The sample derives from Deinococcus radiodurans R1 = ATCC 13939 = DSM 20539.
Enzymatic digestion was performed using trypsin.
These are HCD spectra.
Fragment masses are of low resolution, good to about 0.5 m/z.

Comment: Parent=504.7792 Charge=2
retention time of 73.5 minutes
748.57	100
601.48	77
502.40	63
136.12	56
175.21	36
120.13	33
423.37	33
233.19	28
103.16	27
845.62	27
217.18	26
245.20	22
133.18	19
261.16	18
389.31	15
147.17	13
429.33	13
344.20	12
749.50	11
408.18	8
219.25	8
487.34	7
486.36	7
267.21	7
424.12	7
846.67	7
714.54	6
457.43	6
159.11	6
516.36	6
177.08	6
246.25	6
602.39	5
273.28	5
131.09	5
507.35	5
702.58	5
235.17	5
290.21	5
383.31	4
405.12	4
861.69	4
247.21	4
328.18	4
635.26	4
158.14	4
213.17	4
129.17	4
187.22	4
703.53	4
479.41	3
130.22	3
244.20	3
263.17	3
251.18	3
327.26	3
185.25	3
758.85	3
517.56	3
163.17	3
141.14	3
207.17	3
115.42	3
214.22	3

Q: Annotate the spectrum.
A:
| m/z | ion |
|---|---|
| 175.21 | y1 +R |
| 290.21 | y2 +D |
| 389.31 | y3 +V |
| 502.40 | y4 +L |
| 601.48 | y5 +V |
| 748.57 | y6 +F |
| 845.62 | y7 +P |
| 423.37 | y7(2+) |
| 261.16 | b2 +YP |
| 408.18 | b3 +F |
| 507.35 | b4 +V |
| 158.14 | y1-NH3 |
| 273.28 | y2-NH3 |
| 233.19 | a2 |
| 120.13 | imm(F) |
| 749.50 | y6 isotope |
| 846.67 | y7 isotope |

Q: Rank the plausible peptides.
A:
* YPFVLVDR (0.99)

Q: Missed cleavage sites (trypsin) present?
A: Missed sites: 0.

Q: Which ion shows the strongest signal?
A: The signal at m/z 748.57 is annotated y6: the last 6 residues (FVLVDR), charge 1+.

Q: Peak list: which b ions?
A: b2, b3 and b4.

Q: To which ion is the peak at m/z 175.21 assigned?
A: The ion y1 gives the peak at m/z 175.21; it corresponds to the last residue (R), charge 1+.